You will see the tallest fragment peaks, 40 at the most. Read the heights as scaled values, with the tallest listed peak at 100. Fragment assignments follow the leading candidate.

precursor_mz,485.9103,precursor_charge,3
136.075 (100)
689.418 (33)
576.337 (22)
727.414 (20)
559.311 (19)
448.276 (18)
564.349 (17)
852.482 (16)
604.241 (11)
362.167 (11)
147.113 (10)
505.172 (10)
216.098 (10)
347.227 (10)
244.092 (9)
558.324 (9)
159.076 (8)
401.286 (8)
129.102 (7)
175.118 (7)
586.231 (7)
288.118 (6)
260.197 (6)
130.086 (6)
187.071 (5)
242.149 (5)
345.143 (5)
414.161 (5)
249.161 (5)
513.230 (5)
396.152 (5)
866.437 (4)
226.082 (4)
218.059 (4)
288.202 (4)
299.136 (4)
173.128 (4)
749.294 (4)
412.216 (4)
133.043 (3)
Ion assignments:
147.113,y1 +K
260.197,y2 +L
347.227,y3 +S
448.276,y4 +T
576.337,y5 +Q
689.418,y6 +L
852.482,y7 +Y
159.076,b2 +TG
288.118,b3 +E
345.143,b4 +G
505.172,b5 +C(cam)
604.241,b6 +V
129.102,y1-H2O
130.086,y1-NH3
558.324,y5-H2O
559.311,y5-NH3
586.231,b6-H2O
749.294,b7-H2O
187.071,GE internal
218.059,GC(cam) internal
226.082,GEG-H2O internal
242.149,LQ internal
244.092,GEG internal
133.043,immonium C(cam)
136.075,immonium Y
Potential peptides:
1. TGEGC(cam)VYLQTSLK, 99%
Modifications: carbamidomethylation on C5
Chemical formula: C62H102N16O22S
Precursor mass error: +1.1 ppm
Backbone bonds with an ion: 11 of 12
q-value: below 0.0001
Precursor neutral mass: 1454.709 Da
Specificity: one end was not made by the enzyme

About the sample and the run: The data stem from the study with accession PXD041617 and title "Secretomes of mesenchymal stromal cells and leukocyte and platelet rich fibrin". The sample comes from Homo sapiens. Conditions of this sample: material: L-PRF conditioned medium; extract: conditioned medium, 3 kDa ultrafiltration. Digest: trypsin. Measured on LTQ Orbitrap Elite (HCD).